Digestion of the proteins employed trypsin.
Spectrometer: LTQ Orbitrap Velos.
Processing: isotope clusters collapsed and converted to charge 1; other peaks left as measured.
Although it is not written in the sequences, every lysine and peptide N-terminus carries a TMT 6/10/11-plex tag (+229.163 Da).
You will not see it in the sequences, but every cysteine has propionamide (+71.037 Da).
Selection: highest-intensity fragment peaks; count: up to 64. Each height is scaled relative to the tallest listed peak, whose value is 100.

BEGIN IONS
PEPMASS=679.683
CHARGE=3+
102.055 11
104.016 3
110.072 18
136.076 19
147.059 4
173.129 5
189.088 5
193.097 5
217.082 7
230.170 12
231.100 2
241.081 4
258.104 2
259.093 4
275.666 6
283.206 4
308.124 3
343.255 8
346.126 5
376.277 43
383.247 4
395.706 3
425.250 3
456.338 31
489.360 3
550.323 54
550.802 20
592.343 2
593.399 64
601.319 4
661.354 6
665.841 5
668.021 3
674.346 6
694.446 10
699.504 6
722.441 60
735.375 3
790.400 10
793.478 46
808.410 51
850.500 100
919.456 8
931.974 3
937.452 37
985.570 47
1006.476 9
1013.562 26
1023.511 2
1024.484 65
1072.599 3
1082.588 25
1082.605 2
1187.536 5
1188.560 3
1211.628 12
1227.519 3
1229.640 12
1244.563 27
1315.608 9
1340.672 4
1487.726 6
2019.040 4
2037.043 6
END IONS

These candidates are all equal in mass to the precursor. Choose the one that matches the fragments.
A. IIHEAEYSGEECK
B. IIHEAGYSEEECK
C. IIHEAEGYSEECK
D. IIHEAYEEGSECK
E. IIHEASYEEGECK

B
b and y ions matched: 13 for A, 18 for B, 13 for C, 11 for D and 11 for E.

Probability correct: 99%
Fragment annotation: 102.06 is Imm-E, 110.07 is Imm-H, 136.08 is Imm-Y, 189.09 is internal SE-CO, 217.08 is internal SE, 230.17 is intact tag, 231.10 is internal EE-CO, 241.08 is internal EE-H2O, 259.09 is internal EE, 275.67 is y2^2+, 308.12 is internal GYS, 343.26 is b1, 346.13 is internal SEE, 376.28 is y1, 395.71 is y4-H2O^2+, 456.34 is b2, 550.32 is y2, 550.80 is b8^2+, 593.40 is b3, 661.35 is y3-H2O, 694.45 is a4, 722.44 is b4, 790.40 is y4-H2O, 793.48 is b5, 808.41 is y4, 850.50 is b6, 937.45 is y5, 985.57 is a7, 1006.48 is y6-H2O, 1013.56 is b7, 1024.48 is y6, 1082.59 is b8-H2O, 1211.63 is b9-H2O, 1229.64 is b9, 1244.56 is y8, 1315.61 is y9, 1340.67 is b10-H2O, 1487.73 is b11, 2037.04 is prec